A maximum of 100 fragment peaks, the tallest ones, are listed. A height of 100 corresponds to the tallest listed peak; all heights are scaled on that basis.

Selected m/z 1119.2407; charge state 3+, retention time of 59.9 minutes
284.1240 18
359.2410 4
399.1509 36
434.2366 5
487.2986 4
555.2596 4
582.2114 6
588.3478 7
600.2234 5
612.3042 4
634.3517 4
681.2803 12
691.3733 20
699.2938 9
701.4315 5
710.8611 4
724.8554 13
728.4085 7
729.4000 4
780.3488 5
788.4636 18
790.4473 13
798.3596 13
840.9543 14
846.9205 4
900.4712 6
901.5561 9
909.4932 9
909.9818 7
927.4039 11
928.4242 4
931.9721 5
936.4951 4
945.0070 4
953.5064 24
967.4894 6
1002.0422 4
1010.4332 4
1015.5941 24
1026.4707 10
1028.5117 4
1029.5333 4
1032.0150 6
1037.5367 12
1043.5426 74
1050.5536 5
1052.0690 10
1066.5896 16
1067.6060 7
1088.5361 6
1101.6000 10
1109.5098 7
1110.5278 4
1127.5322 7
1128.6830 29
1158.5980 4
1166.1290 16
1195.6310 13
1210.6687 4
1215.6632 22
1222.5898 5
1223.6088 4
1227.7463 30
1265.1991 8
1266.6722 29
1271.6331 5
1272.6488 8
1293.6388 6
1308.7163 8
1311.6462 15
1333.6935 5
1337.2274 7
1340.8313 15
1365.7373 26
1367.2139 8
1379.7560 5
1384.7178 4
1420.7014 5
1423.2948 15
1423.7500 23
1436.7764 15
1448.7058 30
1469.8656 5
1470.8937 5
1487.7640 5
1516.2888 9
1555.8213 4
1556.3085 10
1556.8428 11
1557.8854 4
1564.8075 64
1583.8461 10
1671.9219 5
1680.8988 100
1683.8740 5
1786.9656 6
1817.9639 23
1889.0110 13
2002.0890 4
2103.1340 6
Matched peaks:
- y4, 434.2366
- y6 +TV, 634.3517
- y7 +G, 691.3733
- y8 +V, 790.4473
- y9 +Y, 953.5064
- y10 +I, 1066.5896
- y11 +E, 1195.6310
- y12 +A, 1266.6722
- y13 +I, 1379.7560
- y14 +G, 1436.7764
- y15 +F, 1583.8461
- y16 +P, 1680.8988
- y16^2+, 840.9543
- y17 +H, 1817.9639
- y17^2+, 909.4932
- y18 +A, 1889.0110
- y18^2+, 945.0070
- y19 +L, 2002.0890
- y20 +T, 2103.1340
- y20^2+, 1052.0690
- y21^2+ +V, 1101.6000
- y22^2+ +E, 1166.1290
- y23^2+ +V, 1215.6632
- y24^2+ +V, 1265.1991
- y25^2+ +S, 1308.7163
- y26^2+ +G, 1337.2274
- y27^2+ +G, 1365.7373
- y29^2+ +ED, 1487.7640
- y30^2+ +G, 1516.2888
- y31^2+ +P, 1564.8075
- y9-NH3, 936.4951
- y17-H2O^2+, 900.4712
- y20-NH3^2+, 1043.5426
- y31-H2O^2+, 1555.8213
- y31-NH3^2+, 1556.3085
- internal PGE, 284.1240
- internal PGED, 399.1509
Putative peptide: VQPGEDGGSVVEVTLAHPFGIAEIYVGTVTGTR (confidence 0.99)
Modified residues: none | Error: -2.8 ppm | Matched intensity: 56% | Bond coverage: 26 of 32 | Protein: Peroxynitrite isomerase (FRAAL0948, Q0RS51) | Precursor neutral mass: 3354.700 Da

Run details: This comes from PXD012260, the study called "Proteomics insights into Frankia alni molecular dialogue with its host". Sampled organism(s): Frankia alni ACN14a. Sample conditions: strain: ACN14a. The proteins had been digested by trypsin. Instrument used: Q Exactive.